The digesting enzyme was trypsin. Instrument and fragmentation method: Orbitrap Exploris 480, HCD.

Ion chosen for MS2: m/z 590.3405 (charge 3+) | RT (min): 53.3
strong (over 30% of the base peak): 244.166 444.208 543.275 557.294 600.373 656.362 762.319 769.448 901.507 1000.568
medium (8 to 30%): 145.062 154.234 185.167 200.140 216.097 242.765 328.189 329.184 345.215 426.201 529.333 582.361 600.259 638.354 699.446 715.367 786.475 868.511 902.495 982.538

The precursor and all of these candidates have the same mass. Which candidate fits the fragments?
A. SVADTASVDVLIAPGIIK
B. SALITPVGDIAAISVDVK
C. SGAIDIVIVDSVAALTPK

C, sequence SGAIDIVIVDSVAALTPK. Ion types: b and y; matched: 0 for A, 0 for B and 16 for C.

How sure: high
Peak labels:
| m/z | ion |
|---|---|
| 145.062 | b2 |
| 216.097 | b3 |
| 244.166 | y2 |
| 328.189 | y3-NH3 |
| 329.184 | b4 |
| 345.215 | y3 |
| 426.201 | b5-H2O |
| 444.208 | b5 |
| 529.333 | y5 |
| 557.294 | b6 |
| 582.361 | y6-H2O |
| 600.373 | y6 |
| 638.354 | b7-H2O |
| 656.362 | b7 |
| 699.446 | y7 |
| 769.448 | b8 |
| 786.475 | y8 |
| 868.511 | b9 |
| 901.507 | y9 |
| 1000.568 | y10 |